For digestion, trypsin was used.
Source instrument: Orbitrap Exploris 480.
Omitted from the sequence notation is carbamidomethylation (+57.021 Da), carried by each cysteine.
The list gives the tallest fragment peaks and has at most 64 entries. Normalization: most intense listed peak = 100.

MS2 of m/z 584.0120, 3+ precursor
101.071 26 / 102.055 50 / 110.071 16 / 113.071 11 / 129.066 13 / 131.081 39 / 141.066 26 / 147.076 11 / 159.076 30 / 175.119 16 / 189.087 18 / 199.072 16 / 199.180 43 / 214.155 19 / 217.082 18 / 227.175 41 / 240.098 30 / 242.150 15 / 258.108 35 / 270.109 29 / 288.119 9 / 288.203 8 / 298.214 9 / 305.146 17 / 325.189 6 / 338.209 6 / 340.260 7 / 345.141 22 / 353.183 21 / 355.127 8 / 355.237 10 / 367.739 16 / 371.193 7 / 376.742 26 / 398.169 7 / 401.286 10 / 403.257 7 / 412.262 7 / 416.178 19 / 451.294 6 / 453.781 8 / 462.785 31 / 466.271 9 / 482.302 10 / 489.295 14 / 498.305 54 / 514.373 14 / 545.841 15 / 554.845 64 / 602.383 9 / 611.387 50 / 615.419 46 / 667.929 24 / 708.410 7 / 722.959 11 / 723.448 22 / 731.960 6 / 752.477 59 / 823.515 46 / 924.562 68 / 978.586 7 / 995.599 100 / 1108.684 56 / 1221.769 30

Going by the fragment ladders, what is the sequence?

Precursor: m/z 584.0120; charge: 3+; neutral mass: 1749.014 Da.

y ions, from the C-terminus, starting at water plus a proton (19.018):
y1 175.119: +156.101 = R
y2 288.203: +113.084 = L/I
y3 401.286: +113.083 = L/I
y4 514.373: +113.087 = L/I
y5 615.419: +101.046 = T
y6 752.477: +137.058 = H
y7 823.515: +71.038 = A
y8 924.562: +101.047 = T
y9 995.599: +71.037 = A
y10 1108.684: +113.085 = L/I
y11 1221.769: +113.085 = L/I
Whole peptide (MH+) minus the last y ion: 528.25 = a gap, not read here

Reading the b ions from the N-terminus, with a proton (1.007) as the start:
b2 159.076: +158.069 = a gap that fits A + S, or G + T (order open)
b3 288.119: +129.043 = E
b4 416.178: +128.059 = Q

Across the two ladders, b 416.178 to the complement of y 1221.769: 113.08 = L/I

What the steps support is <158.069>EQLLLATAHTLLLR; they leave the rest open. Leu and Ile weigh the same, so both are written L.

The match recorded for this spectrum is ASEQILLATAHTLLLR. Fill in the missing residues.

AS weighs 158.069, for the gap of 158.069.
Calculated mass 1749.015 Da; observed 1749.014 Da.

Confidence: 99%
Explained peaks: 101.071 [imm(Q)], 102.055 [imm(E)], 110.071 [imm(H)], 131.081 [a2], 141.066 [b2-H2O], 159.076 [b2], 175.119 [y1], 189.087 [internal-SE-CO], 199.072 [internal-SE-H2O], 199.180 [internal-IL-CO], 214.155 [internal-QI-CO], 217.082 [internal-SE], 227.175 [internal-IL], 240.098 [internal-EQ-H2O], 242.150 [internal-QI], 258.108 [internal-EQ], 270.109 [b3-H2O], 288.119 [b3], 288.203 [y2], 298.214 [internal-LLA], 340.260 [internal-ILL], 345.141 [internal-SEQ], 353.183 [internal-EQI-H2O], 367.739 [y6-H2O^2], 371.193 [internal-EQI], 376.742 [y6^2], 398.169 [b4-H2O], 401.286 [y3], 403.257 [y7-H2O^2], 412.262 [y7^2], 416.178 [b4], 453.781 [y8-H2O^2], 462.785 [y8^2], 489.295 [y9-H2O^2], 498.305 [y9^2], 514.373 [y4], 545.841 [y10-H2O^2], 554.845 [y10^2], 602.383 [y11-H2O^2], 611.387 [y11^2], 615.419 [y5], 667.929 [y12^2], 722.959 [y13-H2O^2], 723.448 [y13-NH3^2], 731.960 [y13^2], 752.477 [y6], 823.515 [y7], 924.562 [y8], 995.599 [y9], 1108.684 [y10], 1221.769 [y11]